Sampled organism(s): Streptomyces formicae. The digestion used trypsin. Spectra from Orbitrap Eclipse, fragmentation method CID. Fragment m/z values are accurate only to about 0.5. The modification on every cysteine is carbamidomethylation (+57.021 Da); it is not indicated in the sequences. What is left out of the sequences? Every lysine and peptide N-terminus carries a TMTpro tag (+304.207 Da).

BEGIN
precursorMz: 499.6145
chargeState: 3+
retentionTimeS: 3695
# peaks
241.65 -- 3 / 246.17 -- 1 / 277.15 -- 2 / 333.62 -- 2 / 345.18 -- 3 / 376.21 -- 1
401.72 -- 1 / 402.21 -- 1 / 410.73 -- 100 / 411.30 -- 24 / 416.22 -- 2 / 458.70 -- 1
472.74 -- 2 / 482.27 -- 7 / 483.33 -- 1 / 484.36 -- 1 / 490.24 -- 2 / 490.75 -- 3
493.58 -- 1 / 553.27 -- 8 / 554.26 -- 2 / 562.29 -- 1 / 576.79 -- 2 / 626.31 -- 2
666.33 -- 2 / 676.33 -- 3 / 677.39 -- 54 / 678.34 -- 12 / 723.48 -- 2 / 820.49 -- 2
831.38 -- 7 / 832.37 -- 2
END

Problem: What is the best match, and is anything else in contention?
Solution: AWDPGLAHVAR (confident, 99%)

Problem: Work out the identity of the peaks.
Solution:
241.65 y4 2+
345.18 y3
410.73 y8 2+
416.22 b5 2+
482.27 y4
483.33 y4 M+1
553.27 y5
554.26 y5 M+1
576.79 b8 2+
677.39 b3
678.34 b3 M+1
820.49 y8
831.38 b5
832.37 b5 M+1

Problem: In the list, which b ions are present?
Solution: b3, b5 and b8.

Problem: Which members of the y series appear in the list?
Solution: y3, y4, y5 and y8.

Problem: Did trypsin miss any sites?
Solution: No missed cleavages.